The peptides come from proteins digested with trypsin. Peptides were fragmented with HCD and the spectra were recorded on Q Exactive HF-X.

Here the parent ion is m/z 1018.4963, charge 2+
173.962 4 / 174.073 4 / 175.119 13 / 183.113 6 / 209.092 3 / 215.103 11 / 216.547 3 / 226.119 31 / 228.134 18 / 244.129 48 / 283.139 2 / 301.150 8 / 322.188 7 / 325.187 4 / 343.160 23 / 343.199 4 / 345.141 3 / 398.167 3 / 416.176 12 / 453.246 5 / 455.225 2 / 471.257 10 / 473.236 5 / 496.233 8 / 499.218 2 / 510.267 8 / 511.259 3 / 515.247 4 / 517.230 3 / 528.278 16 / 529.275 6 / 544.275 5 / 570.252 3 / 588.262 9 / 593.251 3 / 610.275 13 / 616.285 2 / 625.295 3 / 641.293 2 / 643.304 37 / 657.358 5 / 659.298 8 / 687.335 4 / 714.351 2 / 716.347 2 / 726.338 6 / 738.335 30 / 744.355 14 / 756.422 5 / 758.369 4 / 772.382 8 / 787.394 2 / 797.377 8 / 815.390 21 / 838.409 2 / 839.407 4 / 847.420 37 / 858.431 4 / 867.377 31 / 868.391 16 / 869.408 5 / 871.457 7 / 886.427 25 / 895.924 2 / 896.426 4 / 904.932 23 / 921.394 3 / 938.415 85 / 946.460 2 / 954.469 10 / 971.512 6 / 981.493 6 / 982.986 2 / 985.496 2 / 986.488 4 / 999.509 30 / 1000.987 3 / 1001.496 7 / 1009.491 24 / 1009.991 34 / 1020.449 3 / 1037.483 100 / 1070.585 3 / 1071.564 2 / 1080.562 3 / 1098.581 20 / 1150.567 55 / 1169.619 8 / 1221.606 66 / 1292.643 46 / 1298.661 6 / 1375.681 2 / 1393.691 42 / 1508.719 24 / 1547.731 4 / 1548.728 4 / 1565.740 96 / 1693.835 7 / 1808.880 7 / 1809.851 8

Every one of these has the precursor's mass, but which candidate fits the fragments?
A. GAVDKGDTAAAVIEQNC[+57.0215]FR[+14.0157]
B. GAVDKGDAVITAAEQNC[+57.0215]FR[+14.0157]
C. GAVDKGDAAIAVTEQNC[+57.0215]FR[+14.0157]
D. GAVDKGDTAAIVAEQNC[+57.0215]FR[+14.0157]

D, that is, GAVDKGDTAAIVAEQNC[+57.0215]FR[+14.0157]. Matches (b and y ions) = 25 for A, 22 for B, 20 for C and 28 for D.

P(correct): 99%
What each peak is: y8 (1037.483); y14 (1565.740); y7 (938.415); y10 (1221.606); y9 (1150.567); int(DK) (244.129); y11 (1292.643); y12 (1393.691); y15++ (847.420); b7 (643.304); parent-NH3++ (1009.991); y6 (867.377); b11 (999.509); y5 (738.335); b10 (886.427); y13 (1508.719); parent-H2O++ (1009.491); b4 (343.160); y16++ (904.932); b9 (815.390); b12 (1098.581); b3 (228.134); b6 (528.278); b8 (744.355); y4 (610.275); int(DKGD) (416.176); int(VD) (215.103); b5 (471.257); y17++ (954.469); b9-H2O (797.377); y3 (496.233); b13 (1169.619); b6-H2O (510.267); int(DKG) (301.150); y15 (1693.835); b8-H2O (726.338); b11-H2O (981.493); a11 (971.512); b14 (1298.661); b10-NH3 (869.408); b5-H2O (453.246); y14-H2O 13C (1548.728); y16-NH3++ (896.426); int(VDK) (343.199); a10 (858.431); y14-H2O (1547.731); y8-NH3 (1020.449); a12 (1070.585); y7-NH3 (921.394); b12-H2O (1080.562); b7-H2O (625.295); int(GDTA) (345.141); y4-NH3 (593.251); y15-H2O++ (838.409); y16-H2O++ (895.924); y12-H2O (1375.681); a9 (787.394)